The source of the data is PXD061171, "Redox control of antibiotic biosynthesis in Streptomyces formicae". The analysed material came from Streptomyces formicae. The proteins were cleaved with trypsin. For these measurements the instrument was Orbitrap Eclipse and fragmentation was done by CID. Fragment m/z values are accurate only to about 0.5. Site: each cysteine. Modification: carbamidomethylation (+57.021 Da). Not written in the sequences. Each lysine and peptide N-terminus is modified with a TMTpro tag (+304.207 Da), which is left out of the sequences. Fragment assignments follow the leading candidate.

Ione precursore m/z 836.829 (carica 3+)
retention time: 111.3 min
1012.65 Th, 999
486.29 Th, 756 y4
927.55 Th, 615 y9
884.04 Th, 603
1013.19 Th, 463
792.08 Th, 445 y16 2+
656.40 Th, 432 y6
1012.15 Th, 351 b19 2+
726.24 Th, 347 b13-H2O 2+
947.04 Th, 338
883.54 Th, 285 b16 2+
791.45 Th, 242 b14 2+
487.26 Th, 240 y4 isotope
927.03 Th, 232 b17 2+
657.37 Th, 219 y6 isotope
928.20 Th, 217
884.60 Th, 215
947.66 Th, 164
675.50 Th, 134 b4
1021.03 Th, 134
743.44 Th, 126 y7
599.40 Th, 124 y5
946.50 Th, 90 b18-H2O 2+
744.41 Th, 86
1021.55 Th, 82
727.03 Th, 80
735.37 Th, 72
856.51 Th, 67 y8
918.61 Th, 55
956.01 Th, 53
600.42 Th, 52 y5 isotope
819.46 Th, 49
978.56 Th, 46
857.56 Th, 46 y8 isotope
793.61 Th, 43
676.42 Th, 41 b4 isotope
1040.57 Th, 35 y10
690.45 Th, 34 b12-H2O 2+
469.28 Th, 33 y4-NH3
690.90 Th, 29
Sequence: VTAVPGPSAVLTALALSGLPVDR (strong, 90%)
Formula: C107[13C]7H195N27[15N]2O33
Calculated mass: 2507.4648 Da
Explained intensity: 57%
From protein: Ribosomal RNA small subunit methyltransferase I (rsmI, A0A291Q9S1)
Position in protein: 115-137
Residues whose order the peaks leave open: V1-V4, P5-P7, S8-A13, P20-R23